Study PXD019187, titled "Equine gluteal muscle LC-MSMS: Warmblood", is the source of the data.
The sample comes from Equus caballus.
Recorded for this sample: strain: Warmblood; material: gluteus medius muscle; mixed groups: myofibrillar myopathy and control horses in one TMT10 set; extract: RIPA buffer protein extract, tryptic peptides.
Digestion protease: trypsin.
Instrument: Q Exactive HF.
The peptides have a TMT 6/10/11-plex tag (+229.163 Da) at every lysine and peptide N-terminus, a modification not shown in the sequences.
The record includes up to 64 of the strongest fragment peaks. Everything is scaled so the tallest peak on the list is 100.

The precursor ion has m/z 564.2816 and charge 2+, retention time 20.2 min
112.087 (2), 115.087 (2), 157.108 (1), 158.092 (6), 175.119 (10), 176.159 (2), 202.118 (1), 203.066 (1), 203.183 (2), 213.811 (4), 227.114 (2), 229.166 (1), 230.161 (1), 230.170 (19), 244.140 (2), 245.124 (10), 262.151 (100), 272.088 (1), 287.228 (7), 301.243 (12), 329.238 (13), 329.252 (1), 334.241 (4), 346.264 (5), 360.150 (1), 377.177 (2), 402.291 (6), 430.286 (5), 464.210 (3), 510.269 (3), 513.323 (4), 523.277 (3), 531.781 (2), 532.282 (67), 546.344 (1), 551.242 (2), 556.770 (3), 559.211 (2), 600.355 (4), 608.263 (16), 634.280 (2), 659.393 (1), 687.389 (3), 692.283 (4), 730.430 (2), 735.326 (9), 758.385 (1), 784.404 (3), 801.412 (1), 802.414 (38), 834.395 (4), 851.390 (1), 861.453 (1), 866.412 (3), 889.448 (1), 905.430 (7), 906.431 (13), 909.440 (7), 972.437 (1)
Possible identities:
- VTM[Oxidation]SSDSR	firm, 99%
Mods: oxidation on M3 | Formula: C41[13C]4H79N12[15N]O18S | Precursor error: -0.4 ppm | Share of listed intensity explained: 75% | Neutral mass: 1126.549 Da | Order taken from the database: none
Annotated peaks: 112.087: immonium R-NH3, 157.108: y1-H2O, 158.092: y1-NH3, 175.119: y1, 203.066: SD internal, 230.170: intact tag, 244.140: y2-H2O, 245.124: y2-NH3, 262.151: y2, 301.243: a1, 329.238: b1, 360.150: y3-NH3, 377.177: y3, 402.291: a2, 430.286: b2, 464.210: y4, 513.323: b3-CH4SO, 532.282: precursor-CH4SO(2+), 551.242: y5, 600.355: b4-CH4SO, 634.280: y6-CH4SO, 687.389: b5-CH4SO, 735.326: y7-CH4SO, 802.414: b6-CH4SO, 866.412: b6, 889.448: b7-CH4SO